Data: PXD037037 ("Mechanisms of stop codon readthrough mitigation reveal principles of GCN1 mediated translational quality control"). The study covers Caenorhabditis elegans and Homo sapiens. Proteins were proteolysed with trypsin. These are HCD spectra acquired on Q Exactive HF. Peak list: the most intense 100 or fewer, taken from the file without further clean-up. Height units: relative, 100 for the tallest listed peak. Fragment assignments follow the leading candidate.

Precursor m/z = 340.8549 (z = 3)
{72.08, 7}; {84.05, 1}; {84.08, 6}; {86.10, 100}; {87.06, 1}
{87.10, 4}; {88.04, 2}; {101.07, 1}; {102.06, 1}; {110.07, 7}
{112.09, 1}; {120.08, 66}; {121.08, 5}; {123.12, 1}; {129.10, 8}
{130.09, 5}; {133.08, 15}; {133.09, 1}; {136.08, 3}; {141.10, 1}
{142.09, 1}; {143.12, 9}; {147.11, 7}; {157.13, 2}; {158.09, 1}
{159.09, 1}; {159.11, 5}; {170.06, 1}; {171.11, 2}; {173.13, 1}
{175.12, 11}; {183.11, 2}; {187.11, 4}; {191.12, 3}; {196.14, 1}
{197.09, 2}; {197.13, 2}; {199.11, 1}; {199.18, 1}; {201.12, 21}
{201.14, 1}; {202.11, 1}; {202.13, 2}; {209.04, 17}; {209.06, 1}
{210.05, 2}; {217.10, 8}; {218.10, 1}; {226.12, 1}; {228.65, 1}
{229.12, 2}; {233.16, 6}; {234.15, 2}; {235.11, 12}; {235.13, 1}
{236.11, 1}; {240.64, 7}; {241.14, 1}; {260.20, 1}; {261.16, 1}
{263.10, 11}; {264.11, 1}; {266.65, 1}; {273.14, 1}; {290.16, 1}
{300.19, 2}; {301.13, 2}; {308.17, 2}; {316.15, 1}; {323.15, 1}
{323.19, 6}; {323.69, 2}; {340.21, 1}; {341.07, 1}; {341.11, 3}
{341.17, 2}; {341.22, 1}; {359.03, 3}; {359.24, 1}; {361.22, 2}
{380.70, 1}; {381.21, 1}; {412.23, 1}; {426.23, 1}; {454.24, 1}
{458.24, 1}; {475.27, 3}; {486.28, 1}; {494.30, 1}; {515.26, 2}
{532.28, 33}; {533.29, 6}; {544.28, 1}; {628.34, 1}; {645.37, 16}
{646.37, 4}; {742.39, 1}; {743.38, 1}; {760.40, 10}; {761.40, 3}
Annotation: 175.12 y1 +R, 361.22 y2 +K[Carboxymethyl], 475.27 y3 +N, 532.28 y4 +G, 266.65 y4(2+), 645.37 y5 +L, 323.19 y5(2+), 760.40 y6 +D, 380.70 y6(2+), 454.24 y7(2+) +F, 261.16 b2 +IF, 158.09 y1-17, 458.24 y3-17, 515.26 y4-17, 628.34 y5-17, 742.39 y6-18, 233.16 a2, 143.12 LG-28 internal, 171.11 LG internal, 201.12 DL-28 internal, 229.12 DL internal, 235.11 FD-28 internal, 263.10 FD internal, 86.10 L/I immonium, 87.06 N immonium, 88.04 D immonium, 112.09 R-17 immonium, 120.08 F immonium, 87.10 L/I immonium isotope, 121.08 F immonium isotope, 202.13 DL-28 internal isotope, 236.11 FD-28 internal isotope, 264.11 FD internal isotope, 323.69 y5(2+) isotope, 533.29 y4 isotope, 646.37 y5 isotope, 761.40 y6 isotope
Best hit: IFDLGNK[Carboxymethyl]R 0.75
Observed mass: 1019.543 Da